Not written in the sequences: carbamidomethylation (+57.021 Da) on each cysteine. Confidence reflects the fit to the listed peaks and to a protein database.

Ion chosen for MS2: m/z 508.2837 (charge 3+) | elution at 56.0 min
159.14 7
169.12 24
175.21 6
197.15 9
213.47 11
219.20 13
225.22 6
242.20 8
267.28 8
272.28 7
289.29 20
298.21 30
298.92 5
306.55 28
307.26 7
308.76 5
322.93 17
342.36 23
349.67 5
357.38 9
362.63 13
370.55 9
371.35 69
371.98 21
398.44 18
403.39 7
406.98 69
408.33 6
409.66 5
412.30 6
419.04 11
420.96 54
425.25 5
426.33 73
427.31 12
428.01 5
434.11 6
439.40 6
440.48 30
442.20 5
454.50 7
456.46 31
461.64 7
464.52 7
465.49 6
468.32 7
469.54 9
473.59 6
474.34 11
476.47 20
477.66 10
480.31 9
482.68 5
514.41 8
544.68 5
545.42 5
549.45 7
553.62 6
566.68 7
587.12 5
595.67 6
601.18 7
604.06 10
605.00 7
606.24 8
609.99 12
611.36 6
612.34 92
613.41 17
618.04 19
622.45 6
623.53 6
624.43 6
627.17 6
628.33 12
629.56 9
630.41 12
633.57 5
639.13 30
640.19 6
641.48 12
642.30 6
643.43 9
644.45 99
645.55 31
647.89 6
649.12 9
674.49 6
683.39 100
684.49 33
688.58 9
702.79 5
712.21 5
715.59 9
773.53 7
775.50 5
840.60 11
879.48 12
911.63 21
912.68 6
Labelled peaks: Imm-W (159.14); y1 (175.21); a2 (219.20); y2 (289.29); b5(2+) (322.93); y5(2+) (342.36); b6(2+) (371.35); b3 (403.39); b7(2+) (420.96); y3 (426.33); y3 13C (427.31); y7(2+) (440.48); b8(2+) (456.46); b9(2+) (549.45); y4 (612.34); y4 13C (613.41); b10(2+) (618.04); y10(2+) (639.13); b5 (644.45); b5 13C (645.55); y5 (683.39); y5 13C (684.49); y11(2+) (688.58); b7 (840.60); y7 (879.48); b8 (911.63); b8 13C (912.68)
Interpretation: FVRIQPVAWHNR - 99%
Modified residues: none; Molecular formula: C71H107N23O15; Calculated mass: 1521.8317 Da; Bond coverage: 10 of 11; Precursor neutral mass: 1521.829 Da

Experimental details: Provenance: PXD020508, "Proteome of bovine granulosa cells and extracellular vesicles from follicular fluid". Source species: Bos taurus. The proteins had been digested by trypsin. Instrument for these spectra: LTQ Orbitrap Velos. Fragment tolerance: 0.5 m/z.